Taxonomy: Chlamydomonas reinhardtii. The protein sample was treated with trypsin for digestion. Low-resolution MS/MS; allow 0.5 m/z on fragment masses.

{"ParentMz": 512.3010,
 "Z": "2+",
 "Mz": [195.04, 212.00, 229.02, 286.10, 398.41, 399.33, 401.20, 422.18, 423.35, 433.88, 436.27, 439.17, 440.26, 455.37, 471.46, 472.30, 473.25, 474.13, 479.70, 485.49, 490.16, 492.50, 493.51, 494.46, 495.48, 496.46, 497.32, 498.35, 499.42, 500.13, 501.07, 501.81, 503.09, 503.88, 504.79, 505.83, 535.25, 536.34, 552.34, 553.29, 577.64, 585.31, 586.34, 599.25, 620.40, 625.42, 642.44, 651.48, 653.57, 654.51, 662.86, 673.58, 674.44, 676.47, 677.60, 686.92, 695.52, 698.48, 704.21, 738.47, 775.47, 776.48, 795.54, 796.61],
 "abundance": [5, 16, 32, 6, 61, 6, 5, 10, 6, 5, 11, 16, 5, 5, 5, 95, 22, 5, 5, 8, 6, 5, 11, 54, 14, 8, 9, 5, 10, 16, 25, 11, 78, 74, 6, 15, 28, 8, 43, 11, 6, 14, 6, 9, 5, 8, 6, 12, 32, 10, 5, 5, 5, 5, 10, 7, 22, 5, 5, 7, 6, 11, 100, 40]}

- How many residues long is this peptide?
  9 amino acid residues.

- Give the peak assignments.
  y4 = 472.30, y5 = 585.31, y6 = 698.48, y7 = 795.54, y7^2 = 398.41, b2 = 229.02, b4 = 439.17, b5 = 552.34, b2-NH3 = 212.00, b4-NH3 = 422.18, b5-NH3 = 535.25, prec-H2O^2 = 503.09, b4 iso1 = 440.26, y4 iso1 = 473.25, b5-NH3 iso1 = 536.34, b5 iso1 = 553.29, y5 iso1 = 586.34, y7 iso1 = 796.61

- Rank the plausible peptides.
  NNPLIPSLR
Chance of being right: 99%

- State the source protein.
  Uncharacterized protein (CHLRE_13g578100v5, A0A2K3D060), residues 1144 to 1152.

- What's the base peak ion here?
  At m/z 795.54 the ion is y7, which denotes the last 7 residues (PLIPSLR), charge 1+.

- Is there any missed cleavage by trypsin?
  No.

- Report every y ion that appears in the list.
  y4, y5, y6 and y7.